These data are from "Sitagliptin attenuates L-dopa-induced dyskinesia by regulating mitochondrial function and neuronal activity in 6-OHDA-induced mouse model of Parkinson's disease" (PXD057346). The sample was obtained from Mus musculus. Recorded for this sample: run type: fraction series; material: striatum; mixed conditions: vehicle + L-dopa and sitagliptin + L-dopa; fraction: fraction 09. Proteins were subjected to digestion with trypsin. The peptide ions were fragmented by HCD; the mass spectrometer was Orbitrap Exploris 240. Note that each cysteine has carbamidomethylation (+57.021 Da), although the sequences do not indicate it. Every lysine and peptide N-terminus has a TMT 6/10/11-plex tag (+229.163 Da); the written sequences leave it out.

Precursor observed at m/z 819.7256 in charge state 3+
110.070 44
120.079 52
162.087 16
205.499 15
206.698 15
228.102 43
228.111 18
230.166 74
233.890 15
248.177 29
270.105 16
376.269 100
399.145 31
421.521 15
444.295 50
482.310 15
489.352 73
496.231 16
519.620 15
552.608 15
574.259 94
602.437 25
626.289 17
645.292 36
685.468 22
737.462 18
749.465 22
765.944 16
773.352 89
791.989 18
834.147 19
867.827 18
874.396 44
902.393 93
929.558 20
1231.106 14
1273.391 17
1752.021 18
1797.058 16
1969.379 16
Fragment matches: 376.269 y1 +K, 489.352 y2 +I, 602.437 y3 +L, 749.465 y4 +M[Oxidation], 574.259 b4, 645.292 b5 +A, 773.352 b6 +Q, 902.393 b7 +E, 685.468 y4-CH4SO, 874.396 a7, 270.105 PGD internal, 399.145 EPGD internal, 120.079 F immonium, 230.166 tag ion
What it could be: {"GDGDAQEPGDEFFNM[Oxidation]LIK": "90%"}
Modifications: oxidation on M15
Chemical formula: C102[13C]8H167N23[15N]2O36S
Bonds covered: 8 of 17
Source protein: G-protein-signaling modulator 1 (Gpsm1, Q6IR34)
Protein positions: 586-603
Precursor neutral mass: 2456.155 Da
Stretches of unproven order: G1-D4, P8-N14